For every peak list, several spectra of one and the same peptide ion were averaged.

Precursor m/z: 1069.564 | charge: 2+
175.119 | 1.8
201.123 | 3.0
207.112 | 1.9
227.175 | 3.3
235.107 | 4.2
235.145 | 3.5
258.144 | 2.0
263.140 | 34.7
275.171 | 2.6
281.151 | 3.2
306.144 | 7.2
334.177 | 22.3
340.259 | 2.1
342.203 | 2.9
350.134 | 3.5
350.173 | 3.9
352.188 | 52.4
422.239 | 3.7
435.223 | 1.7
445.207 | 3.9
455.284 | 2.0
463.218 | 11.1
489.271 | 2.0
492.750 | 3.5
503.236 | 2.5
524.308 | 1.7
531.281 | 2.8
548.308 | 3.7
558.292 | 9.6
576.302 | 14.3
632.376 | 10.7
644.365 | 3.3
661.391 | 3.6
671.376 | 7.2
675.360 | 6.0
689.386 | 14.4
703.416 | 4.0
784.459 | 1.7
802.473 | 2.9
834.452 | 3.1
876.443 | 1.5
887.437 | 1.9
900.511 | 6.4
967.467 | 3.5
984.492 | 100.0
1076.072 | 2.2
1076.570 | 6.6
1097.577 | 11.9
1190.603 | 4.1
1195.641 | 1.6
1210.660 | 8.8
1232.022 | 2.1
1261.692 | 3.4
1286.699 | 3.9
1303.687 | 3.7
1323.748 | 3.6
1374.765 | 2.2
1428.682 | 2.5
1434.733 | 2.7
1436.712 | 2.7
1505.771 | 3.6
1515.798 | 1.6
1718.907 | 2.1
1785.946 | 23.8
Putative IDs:
1. AYALSEQLK(cm)EIMAPLFQK, 90%
PTMs: carboxymethylation on K9
Theoretical neutral mass: 2137.1129 Da
Bond coverage: 9 of 17
Fragment annotation:
175.119 | 1.8 [n/a]
201.123 | 3.0 [n/a]
207.112 | 1.9 [a2]
227.175 | 3.3 [n/a]
235.107 | 4.2 [b2]
235.145 | 3.5 [n/a]
258.144 | 2.0 [y2-NH3]
263.140 | 34.7 [n/a]
275.171 | 2.6 [y2]
281.151 | 3.2 [n/a]
306.144 | 7.2 [b3]
334.177 | 22.3 [n/a]
340.259 | 2.1 [n/a]
342.203 | 2.9 [n/a]
350.134 | 3.5 [n/a]
350.173 | 3.9 [n/a]
352.188 | 52.4 [n/a]
422.239 | 3.7 [y3]
435.223 | 1.7 [n/a]
445.207 | 3.9 [n/a]
455.284 | 2.0 [n/a]
463.218 | 11.1 [n/a]
489.271 | 2.0 [n/a]
492.750 | 3.5 [n/a]
503.236 | 2.5 [n/a]
524.308 | 1.7 [n/a]
531.281 | 2.8 [n/a]
548.308 | 3.7 [n/a]
558.292 | 9.6 [n/a]
576.302 | 14.3 [n/a]
632.376 | 10.7 [y5]
644.365 | 3.3 [n/a]
661.391 | 3.6 [n/a]
671.376 | 7.2 [n/a]
675.360 | 6.0 [n/a]
689.386 | 14.4 [n/a]
703.416 | 4.0 [y6]
784.459 | 1.7 [n/a]
802.473 | 2.9 [n/a]
834.452 | 3.1 [y7]
876.443 | 1.5 [b8]
887.437 | 1.9 [n/a]
900.511 | 6.4 [n/a]
967.467 | 3.5 [n/a]
984.492 | 100.0 [n/a]
1076.072 | 2.2 [n/a]
1076.570 | 6.6 [y9]
1097.577 | 11.9 [n/a]
1190.603 | 4.1 [n/a]
1195.641 | 1.6 [n/a]
1210.660 | 8.8 [n/a]
1232.022 | 2.1 [n/a]
1261.692 | 3.4 [n/a]
1286.699 | 3.9 [n/a]
1303.687 | 3.7 [n/a]
1323.748 | 3.6 [n/a]
1374.765 | 2.2 [n/a]
1428.682 | 2.5 [n/a]
1434.733 | 2.7 [n/a]
1436.712 | 2.7 [n/a]
1505.771 | 3.6 [n/a]
1515.798 | 1.6 [n/a]
1718.907 | 2.1 [n/a]
1785.946 | 23.8 [n/a]

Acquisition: Origin (species): Escherichia coli. Frag. method: HCD.